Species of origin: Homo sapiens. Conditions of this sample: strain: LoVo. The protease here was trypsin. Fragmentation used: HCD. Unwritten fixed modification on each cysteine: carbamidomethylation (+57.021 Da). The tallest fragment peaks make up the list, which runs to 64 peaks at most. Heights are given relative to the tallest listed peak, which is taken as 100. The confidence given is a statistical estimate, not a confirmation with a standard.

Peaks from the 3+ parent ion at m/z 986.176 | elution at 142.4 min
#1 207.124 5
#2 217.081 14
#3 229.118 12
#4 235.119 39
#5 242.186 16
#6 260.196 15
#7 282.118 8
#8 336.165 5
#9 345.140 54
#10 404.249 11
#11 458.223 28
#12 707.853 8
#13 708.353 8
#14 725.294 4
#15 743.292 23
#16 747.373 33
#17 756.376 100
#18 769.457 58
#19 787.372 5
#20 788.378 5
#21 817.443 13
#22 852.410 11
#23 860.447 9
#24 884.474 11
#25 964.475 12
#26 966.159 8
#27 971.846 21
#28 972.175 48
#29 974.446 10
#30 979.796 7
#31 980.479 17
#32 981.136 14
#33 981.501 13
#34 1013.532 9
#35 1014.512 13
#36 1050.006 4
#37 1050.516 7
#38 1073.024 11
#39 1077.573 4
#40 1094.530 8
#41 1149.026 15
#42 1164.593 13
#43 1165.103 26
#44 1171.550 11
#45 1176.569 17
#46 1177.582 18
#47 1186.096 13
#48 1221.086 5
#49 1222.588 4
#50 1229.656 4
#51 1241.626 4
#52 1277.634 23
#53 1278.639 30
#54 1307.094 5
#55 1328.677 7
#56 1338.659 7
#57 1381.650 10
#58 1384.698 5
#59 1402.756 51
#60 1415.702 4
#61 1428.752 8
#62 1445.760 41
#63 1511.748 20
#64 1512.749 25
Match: SEQLK[+43.0058]PLKTYVDPHTYEDPNQAVLK (50%); SEQLKPLK[+43.0058]TYVDPHTYEDPNQAVLK (45%)
Protein's organism: Homo sapiens
Labelled peaks, taking the likeliest candidate:
- internal PH-CO, 207.124
- b2, 217.081
- internal PH, 235.119
- y2-H2O, 242.186
- y2, 260.196
- internal PHT, 336.165
- b3, 345.140
- b4, 458.223
- y12²⁺, 707.853
- y12²⁺ iso1, 708.353
- y13-H2O²⁺, 747.373
- y13²⁺, 756.376
- y7, 769.457
- y8, 884.474
- y9, 1013.532
- y18-H2O²⁺, 1050.516
- b18²⁺, 1094.530
- y20²⁺, 1164.593
- y20²⁺ iso1, 1165.103
- y21-NH3²⁺, 1241.626
- y11, 1277.634
- y11 iso1, 1278.639
- b12, 1445.760
- y13, 1511.748
- y13 iso1, 1512.749